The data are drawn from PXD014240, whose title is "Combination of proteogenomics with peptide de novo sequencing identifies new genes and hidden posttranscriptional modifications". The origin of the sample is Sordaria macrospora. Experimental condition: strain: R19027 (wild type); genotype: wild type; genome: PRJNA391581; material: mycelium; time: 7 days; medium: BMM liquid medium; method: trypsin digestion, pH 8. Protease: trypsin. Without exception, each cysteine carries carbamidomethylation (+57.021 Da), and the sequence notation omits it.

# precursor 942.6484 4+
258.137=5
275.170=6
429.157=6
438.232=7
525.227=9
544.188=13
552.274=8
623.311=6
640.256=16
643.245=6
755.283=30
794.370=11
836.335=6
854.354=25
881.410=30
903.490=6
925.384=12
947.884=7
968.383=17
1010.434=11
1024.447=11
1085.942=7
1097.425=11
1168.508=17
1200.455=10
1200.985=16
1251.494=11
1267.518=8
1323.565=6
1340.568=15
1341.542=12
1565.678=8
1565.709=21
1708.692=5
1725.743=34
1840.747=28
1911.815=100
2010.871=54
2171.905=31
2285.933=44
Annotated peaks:
275.17  y2 +QK
438.23  y3 +Y
552.27  y4 +N
623.31  y5 +A
794.37  y7 +GN
881.41  y8 +S
1010.43  y9 +E
1168.51  y11 +GT
1340.57  y13 +GD
1565.71  y15 +PK
1725.74  y16 +C
1840.75  y17 +D
1911.82  y18 +A
2010.87  y19 +V
1085.94  y20++ +C
2285.93  y21 +D
925.38  b9
1024.45  b10 +V
1267.52  b12 +NE
1323.57  y13-NH3
1708.69  y16-NH3
854.35  y16-H2O++
947.88  y18-NH3++
429.16  int(PSED)
525.23  int(PNPSE)
544.19  int(PSEDD)
640.26  int(PNPSED)
Best match: AVPNPSEDDVNETNDCVADCPKGDGTESGNANYQK (secure)
Modifications: only the fixed ones
Calculated monoisotopic mass: 3766.5595 Da
Precursor mass error: +1.3 ppm
Cleavages seen: 19 of 34
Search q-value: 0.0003
Protein: Uncharacterized protein (SMACR_04854, A0A8S9A155)
Position in protein: 56-90
Species: Sordaria macrospora
Neutral mass: 3766.564 Da
Termini: one end was not made by the enzyme
Stretches of unproven order: A1-D9, N11-E12, T13-N14, P21-K22, G23-D24, G25-T26, G29-N30, Q34-K35